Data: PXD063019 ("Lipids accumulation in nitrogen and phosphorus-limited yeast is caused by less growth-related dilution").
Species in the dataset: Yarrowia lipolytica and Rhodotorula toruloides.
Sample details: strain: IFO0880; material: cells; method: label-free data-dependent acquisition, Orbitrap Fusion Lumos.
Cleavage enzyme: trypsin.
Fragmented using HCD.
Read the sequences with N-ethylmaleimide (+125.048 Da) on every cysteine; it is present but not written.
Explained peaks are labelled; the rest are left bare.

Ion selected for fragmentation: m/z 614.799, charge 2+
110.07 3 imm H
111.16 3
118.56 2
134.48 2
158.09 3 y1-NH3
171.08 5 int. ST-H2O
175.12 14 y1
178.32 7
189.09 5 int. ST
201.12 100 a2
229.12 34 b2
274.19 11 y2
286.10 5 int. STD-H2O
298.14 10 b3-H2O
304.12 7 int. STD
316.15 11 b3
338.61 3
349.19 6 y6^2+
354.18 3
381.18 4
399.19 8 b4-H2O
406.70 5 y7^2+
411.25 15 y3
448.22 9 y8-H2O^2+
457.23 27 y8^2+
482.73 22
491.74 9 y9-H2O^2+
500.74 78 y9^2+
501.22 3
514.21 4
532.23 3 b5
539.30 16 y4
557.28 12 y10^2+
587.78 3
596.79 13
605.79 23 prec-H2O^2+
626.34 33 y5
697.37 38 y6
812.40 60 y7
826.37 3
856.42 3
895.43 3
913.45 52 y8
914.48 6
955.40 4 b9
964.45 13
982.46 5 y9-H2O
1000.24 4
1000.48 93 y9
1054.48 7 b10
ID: DLSTDASQHVR (firm)
Mods: none
Chemical formula: C49H81N17O20
Calculated mass: 1227.5844 Da
Bond coverage: 10 of 10
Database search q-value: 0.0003
Observed mass: 1227.583 Da
Order taken from the database: none